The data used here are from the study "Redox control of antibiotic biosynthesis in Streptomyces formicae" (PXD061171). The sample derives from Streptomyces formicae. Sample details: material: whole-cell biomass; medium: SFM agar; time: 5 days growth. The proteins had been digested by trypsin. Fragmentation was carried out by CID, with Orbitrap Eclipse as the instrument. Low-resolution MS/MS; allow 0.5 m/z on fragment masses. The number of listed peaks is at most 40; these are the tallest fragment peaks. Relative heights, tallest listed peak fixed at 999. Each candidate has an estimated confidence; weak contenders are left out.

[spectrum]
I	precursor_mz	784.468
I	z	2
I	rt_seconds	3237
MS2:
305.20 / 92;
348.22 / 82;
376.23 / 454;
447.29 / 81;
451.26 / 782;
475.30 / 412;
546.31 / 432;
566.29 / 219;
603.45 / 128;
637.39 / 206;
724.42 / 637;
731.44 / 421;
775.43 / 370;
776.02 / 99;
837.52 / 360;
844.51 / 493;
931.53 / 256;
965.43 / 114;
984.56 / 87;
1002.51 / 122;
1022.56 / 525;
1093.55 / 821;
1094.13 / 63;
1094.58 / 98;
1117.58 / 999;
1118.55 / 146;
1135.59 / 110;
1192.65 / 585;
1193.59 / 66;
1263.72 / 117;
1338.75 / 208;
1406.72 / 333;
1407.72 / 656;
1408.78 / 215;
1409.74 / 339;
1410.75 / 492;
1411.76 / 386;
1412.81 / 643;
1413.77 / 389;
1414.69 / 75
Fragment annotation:
* 451.26 = y_1 +K(tmtpro)
* 566.29 = y_2 +D
* 637.39 = y_3 +A
* 724.42 = y_4 +S
* 837.52 = y_5 +I
* 965.43 = y_6 +Q
* 1022.56 = y_7 +G
* 1093.55 = y_8 +A
* 1192.65 = y_9 +V
* 376.23 = b_1 +(tmtpro)-A
* 475.30 = b_2 +V
* 546.31 = b_3 +A
* 603.45 = b_4 +G
* 731.44 = b_5 +Q
* 844.51 = b_6 +I
* 931.53 = b_7 +S
* 1002.51 = b_8 +A
* 1117.58 = b_9 +D
* 984.56 = b_8-H2O
* 348.22 = a_1
* 447.29 = a_2
* 775.43 = parent-H2O++
* 1118.55 = b_9 13C
* 1193.59 = y_9 13C
Assignment: (tmtpro)-AVAGQISADK(tmtpro) (confidence 0.99)
Modified residues: a TMTpro tag on the N-terminus and a TMTpro tag on K10 | Elemental formula: C56[13C]14H120N14[15N]4O21 | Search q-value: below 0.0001 | From protein: Putative lipoprotein (KY5_5078, A0A291QF03) | Protein positions: 99-108 | Observed mass: 1566.921 Da | Order not shown by the fragments: none